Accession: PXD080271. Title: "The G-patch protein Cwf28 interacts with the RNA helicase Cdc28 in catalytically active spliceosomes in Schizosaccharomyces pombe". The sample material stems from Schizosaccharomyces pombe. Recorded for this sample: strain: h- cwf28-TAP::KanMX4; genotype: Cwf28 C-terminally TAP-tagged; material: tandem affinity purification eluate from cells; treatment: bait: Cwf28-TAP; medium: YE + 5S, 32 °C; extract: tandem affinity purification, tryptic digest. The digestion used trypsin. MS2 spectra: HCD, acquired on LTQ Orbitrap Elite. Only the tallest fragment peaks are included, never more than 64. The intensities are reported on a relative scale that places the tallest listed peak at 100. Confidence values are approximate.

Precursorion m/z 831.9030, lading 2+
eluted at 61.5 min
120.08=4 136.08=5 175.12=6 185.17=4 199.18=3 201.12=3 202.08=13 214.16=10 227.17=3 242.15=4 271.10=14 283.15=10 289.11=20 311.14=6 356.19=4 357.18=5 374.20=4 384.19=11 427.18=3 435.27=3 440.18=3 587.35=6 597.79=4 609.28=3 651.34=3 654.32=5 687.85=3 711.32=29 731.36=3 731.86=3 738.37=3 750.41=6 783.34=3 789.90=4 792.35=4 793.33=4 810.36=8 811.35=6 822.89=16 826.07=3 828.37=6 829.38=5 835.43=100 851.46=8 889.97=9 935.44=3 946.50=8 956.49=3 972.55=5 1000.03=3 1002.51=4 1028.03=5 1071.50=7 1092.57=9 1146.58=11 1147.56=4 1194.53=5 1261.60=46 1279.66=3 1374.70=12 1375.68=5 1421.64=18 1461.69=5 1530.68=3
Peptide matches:
* SNSIDN(-nh3)LTPSSELFR | moderate
Measured neutral mass: 1661.791 Da
Peak identities:
- 120.08: imm F
- 175.12: y1
- 201.12: internal SI
- 202.08: b2
- 271.10: b3-H2O
- 289.11: b3
- 384.19: b4-H2O
- 427.18: internal DN(-nh3)LT
- 435.27: y3
- 651.34: y5
- 687.85: y12²⁺
- 731.36: y13²⁺
- 731.86: y13²⁺ isotope
- 738.37: y6
- 810.36: b8-H2O
- 811.35: b8-NH3
- 822.89: p-H2O²⁺
- 828.37: b8
- 835.43: y7
- 1146.58: y10
- 1261.60: y11
- 1374.70: y12
- 1461.69: y13